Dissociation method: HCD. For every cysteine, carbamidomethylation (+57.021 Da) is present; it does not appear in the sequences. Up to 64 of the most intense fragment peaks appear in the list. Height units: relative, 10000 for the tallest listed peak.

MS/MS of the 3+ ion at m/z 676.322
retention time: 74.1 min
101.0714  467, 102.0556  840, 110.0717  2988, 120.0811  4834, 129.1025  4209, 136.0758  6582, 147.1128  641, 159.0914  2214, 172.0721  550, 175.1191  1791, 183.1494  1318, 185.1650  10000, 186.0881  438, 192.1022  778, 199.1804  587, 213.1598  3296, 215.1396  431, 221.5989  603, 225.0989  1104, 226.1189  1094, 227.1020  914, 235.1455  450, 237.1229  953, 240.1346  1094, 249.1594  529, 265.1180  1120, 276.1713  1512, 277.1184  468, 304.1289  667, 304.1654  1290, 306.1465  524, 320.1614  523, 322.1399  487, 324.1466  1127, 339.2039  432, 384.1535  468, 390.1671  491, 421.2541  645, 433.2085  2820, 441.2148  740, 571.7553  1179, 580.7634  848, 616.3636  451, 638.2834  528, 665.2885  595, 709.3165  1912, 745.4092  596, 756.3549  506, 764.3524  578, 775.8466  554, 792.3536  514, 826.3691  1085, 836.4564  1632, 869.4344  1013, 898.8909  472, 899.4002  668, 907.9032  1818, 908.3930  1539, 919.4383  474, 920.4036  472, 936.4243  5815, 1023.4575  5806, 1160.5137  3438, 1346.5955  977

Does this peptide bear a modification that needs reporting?
Negative.

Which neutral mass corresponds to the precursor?
Take the m/z, subtract 1.00728, multiply what remains by 3, and you get 2025.944 Da.

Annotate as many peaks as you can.
175.1191 y1 | 421.2541 y3 | 936.4243 y7 | 1023.4575 y8 | 1160.5137 y9 | 580.7634 y9 2+ | 1346.5955 y10 | 775.8466 y12 2+ | 826.3691 y13 2+ | 907.9032 y14 2+ | 213.1598 b2 | 571.7553 y9-H2O 2+ | 665.2885 y10-NH3 2+ | 898.8909 y14-H2O 2+ | 185.1650 a2 | 225.0989 int(HS) | 227.1020 int(PE) | 237.1229 int(YT-CO) | 265.1180 int(YT) | 277.1184 int(EF) | 304.1289 int(YTG-H2O) | 306.1465 int(TGF) | 322.1399 int(YTG) | 324.1466 int(WH) | 102.0556 immonium E | 110.0717 immonium H | 120.0811 immonium F | 136.0758 immonium Y | 159.0914 immonium W | 899.4002 y14-H2O 2+ M+1

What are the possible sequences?
LVYTGFWHSPECEFVR (very strong)

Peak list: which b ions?
b2.